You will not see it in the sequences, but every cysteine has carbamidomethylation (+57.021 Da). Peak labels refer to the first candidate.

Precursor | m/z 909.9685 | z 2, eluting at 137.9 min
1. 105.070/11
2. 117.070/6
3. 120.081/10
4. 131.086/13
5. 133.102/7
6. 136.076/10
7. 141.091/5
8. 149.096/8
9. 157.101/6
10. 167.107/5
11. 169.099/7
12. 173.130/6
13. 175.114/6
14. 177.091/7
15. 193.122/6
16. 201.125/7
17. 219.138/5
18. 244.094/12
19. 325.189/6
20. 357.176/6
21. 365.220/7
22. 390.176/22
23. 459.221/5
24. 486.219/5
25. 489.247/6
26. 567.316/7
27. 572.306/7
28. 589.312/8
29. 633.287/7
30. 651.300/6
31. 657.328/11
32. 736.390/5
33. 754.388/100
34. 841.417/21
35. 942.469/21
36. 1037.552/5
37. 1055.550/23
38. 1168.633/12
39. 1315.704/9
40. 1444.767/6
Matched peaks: 120.081: Imm-F, 169.099: PA internal, 201.125: SI internal, 244.094: b3-H2O, 357.176: b4-H2O, 365.220: PPAV internal, 390.176: y3, 486.219: b5-H2O, 489.247: y4, 589.312: PPAVHS internal, 633.287: b6-H2O, 651.300: b6, 657.328: y6, 754.388: y7, 841.417: y8, 942.469: y9, 1037.552: y10-H2O, 1055.550: y10, 1168.633: y11, 1315.704: y12, 1444.767: y13
First choice: SSSIEFLLTSPPAVHSF
How sure: 99%
Modified residues: none
Chemical formula: C84H127N19O26
Error: +1.4 ppm
Matched intensity: 71%
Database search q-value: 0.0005
From protein: Cytochrome c oxidase subunit 1 (COX1, P00401)
Location: 511-527
Precursor neutral mass: 1817.922 Da

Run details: This one is from Saccharomyces cerevisiae. Conditions of this sample: material: mitochondria. Protease: trypsin. Spectrometer: Orbitrap Exploris 480.